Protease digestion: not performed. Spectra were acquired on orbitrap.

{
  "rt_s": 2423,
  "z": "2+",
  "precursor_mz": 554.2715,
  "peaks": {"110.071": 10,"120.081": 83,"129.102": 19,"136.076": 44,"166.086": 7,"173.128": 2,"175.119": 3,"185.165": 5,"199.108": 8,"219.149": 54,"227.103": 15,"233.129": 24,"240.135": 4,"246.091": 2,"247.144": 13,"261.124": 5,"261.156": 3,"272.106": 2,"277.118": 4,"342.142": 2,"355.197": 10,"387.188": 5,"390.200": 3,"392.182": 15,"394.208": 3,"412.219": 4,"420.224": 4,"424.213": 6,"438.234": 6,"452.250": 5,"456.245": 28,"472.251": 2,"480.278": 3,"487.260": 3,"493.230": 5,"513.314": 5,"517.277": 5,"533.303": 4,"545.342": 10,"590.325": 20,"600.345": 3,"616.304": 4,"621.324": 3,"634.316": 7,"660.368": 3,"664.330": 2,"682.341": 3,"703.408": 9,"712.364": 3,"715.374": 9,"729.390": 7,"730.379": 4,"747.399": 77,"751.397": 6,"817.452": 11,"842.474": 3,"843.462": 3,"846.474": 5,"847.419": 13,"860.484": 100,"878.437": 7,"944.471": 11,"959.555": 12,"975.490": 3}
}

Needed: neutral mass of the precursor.
First m/z − 1.00728, then × 2: 1106.528 Da.

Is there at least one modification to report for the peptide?
The answer is no.

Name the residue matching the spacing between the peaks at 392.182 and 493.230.
They sit 101.048 apart, and that matches threonine (T) (residue mass 101.048).

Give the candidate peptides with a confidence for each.
YPPEKTPEF 0.99

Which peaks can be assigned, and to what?
120.081 -> imm. F; 136.076 -> imm. Y; 166.086 -> y_1; 233.129 -> a_2; 261.124 -> b_2; 277.118 -> y_2-H2O; 355.197 -> int. PEK; 392.182 -> y_3; 424.213 -> y_7²⁺; 452.250 -> int. PPEK; 456.245 -> int. PEKT; 493.230 -> y_4; 621.324 -> y_5; 682.341 -> int. PEKTPE; 847.419 -> y_7; 944.471 -> y_8

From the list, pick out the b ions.
b2.

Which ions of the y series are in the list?
y1, y3, y4, y5, y7 and y8.